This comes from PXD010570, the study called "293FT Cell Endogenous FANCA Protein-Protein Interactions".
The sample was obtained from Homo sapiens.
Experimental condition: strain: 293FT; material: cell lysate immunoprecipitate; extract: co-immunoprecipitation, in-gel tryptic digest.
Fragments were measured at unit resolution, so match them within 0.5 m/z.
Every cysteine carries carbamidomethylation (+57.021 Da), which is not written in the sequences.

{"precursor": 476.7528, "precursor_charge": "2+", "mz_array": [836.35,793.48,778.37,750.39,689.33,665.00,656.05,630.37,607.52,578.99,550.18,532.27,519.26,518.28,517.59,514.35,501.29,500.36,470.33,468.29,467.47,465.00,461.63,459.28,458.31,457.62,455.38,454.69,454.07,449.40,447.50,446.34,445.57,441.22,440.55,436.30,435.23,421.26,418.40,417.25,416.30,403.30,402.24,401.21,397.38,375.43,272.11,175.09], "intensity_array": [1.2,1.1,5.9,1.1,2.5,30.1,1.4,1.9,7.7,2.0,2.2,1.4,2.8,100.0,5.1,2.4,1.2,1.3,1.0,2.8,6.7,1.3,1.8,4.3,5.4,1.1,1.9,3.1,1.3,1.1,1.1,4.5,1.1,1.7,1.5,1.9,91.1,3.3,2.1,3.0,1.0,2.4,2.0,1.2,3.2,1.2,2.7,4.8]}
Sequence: FVRDM(ox)IR [60%]
Observed mass: 951.491 Da
Assignments: y1 175.09, y3 435.23, y4 550.18, b4 518.28, b6 778.37, y3-H2O 417.25, y5-NH3 689.33, y3 iso1 436.30, b4 iso1 519.26